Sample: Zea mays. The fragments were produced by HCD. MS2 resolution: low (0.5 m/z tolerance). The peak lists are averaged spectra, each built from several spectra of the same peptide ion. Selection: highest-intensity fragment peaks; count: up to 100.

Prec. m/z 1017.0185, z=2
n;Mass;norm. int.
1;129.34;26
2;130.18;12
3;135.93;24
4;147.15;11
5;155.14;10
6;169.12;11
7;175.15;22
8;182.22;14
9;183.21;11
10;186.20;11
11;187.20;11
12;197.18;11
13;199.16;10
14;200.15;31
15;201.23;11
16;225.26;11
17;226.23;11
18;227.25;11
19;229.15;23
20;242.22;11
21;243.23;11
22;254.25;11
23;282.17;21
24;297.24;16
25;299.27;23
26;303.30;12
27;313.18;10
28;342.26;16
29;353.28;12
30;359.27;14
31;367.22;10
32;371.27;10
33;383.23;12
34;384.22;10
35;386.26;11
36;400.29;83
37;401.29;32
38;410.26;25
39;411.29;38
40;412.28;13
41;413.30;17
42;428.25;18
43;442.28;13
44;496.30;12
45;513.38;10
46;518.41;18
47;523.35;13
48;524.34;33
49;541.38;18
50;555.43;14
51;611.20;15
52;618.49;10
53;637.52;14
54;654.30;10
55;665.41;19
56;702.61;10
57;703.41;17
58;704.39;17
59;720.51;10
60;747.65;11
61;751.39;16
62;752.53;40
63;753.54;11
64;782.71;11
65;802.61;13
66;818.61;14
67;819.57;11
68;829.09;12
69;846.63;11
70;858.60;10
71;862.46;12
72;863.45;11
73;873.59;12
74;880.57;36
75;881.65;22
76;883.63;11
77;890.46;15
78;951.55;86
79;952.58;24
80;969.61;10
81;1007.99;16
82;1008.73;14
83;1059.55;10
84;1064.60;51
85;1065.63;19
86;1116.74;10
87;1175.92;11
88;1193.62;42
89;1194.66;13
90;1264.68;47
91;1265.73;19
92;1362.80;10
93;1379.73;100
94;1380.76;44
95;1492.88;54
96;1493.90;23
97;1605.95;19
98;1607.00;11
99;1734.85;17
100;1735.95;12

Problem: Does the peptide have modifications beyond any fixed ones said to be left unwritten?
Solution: Modifications to report: none.

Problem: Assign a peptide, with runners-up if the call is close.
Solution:
  QAVELIDAEIAQSFSQQR [confident, 99%]

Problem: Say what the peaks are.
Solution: 175.15: y1, 182.22: b2-H2O, 200.15: b2, 282.17: b3-NH3, 299.27: b3, 303.30: y2, 400.29: a4, 410.26: b4-H2O, 411.29: b4-NH3, 412.28: b4-NH3 iso1, 413.30: y3-H2O, 428.25: b4, 513.38: a5, 518.41: y4, 523.35: b5-H2O, 524.34: b5-NH3, 541.38: b5, 637.52: b6-NH3, 665.41: y5, 751.39: b7-H2O, 752.53: y6, 753.54: y6 iso1, 862.46: y7-H2O, 880.57: y7, 881.65: y7 iso1, 951.55: y8, 969.61: b9, 1007.99: precursor-H2O 2+, 1064.60: y9, 1193.62: y10, 1194.66: y10 iso1, 1264.68: y11, 1265.73: y11 iso1, 1379.73: y12, 1380.76: y12 iso1, 1492.88: y13, 1493.90: y13 iso1, 1605.95: y14, 1607.00: y14 iso1, 1734.85: y15, 1735.95: y15 iso1

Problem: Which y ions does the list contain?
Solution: y1, y2, y4, y5, y6, y7, y8, y9, y10, y11, y12, y13, y14 and y15.